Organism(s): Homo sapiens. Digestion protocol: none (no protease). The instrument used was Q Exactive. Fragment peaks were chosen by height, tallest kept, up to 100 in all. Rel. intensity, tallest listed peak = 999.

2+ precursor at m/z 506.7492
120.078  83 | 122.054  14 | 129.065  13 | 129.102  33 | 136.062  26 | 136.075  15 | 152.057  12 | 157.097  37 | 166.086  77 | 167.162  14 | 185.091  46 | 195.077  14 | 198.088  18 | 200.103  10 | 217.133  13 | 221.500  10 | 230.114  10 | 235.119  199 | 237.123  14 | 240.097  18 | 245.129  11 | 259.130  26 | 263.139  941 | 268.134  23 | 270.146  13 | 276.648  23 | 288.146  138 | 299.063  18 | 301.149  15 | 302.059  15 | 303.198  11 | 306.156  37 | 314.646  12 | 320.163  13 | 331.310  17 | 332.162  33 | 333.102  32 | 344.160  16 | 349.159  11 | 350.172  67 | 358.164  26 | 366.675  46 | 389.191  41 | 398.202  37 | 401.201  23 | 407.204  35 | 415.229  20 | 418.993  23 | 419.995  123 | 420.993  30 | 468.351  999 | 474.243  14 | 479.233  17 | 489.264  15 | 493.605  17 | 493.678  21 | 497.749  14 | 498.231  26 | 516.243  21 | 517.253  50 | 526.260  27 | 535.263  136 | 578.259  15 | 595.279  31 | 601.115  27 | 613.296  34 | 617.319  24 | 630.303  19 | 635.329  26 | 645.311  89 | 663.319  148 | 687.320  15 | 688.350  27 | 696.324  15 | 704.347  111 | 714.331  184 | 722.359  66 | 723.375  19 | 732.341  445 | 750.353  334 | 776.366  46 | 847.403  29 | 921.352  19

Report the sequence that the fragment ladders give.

Converting the precursor at m/z 506.7492 (2+) to neutral mass gives 1011.484 Da.

y ions read from the C-terminal end; the starting point is water plus a proton (19.018):
y1 166.086: +147.068 = F
y2 263.139: +97.053 = P
y3 350.172: +87.033 = S
Delta mass, final y ion to intact peptide (MH+): 662.32 = a stretch of undetermined residues

b series read N-terminus first; origin at a proton (1.007):
b2 235.119: +234.112 = possibly A + Y, or F + S, or H + P
b3 306.156: +71.037 = A
b4 407.204: +101.048 = T
b5 535.263: +128.059 = Q
b6 663.319: +128.056 = Q
b7 750.353: +87.034 = S
b8 847.403: +97.050 = P
Beyond the last b ion, up to the whole peptide (MH+, less water): 147.08 = F

Together the steps give <234.112>ATQQSPF, with each open stretch written as its mass.

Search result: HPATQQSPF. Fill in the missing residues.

HP accounts for the 234.112 gap (calc. 234.112).
The whole peptide comes to 1011.477 Da, against 1011.484 measured.

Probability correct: 99%
Peaks accounted for:
- internal-SP-CO, 157.097
- y1+, 166.086
- internal-SP, 185.091
- internal-TQ, 230.114
- b2+, 235.119
- y2-H2O+, 245.129
- b5-H2O++, 259.130
- y2+, 263.139
- b5++, 268.134
- internal-PAT, 270.146
- b3-H2O+, 288.146
- internal-ATQ, 301.149
- b3+, 306.156
- b6++, 332.162
- y3+, 350.172
- b7-H2O++, 366.675
- b4-H2O+, 389.191
- internal-PATQ, 398.202
- b4+, 407.204
- p-NH3++, 498.231
- b5-H2O+, 517.253
- internal-PATQQ, 526.260
- b5+, 535.263
- internal-PATQQS, 613.296
- a6+, 635.329
- b6-H2O+, 645.311
- b6+, 663.319
- a7+, 722.359
- b7-H2O+, 732.341
- b7+, 750.353
- b8+, 847.403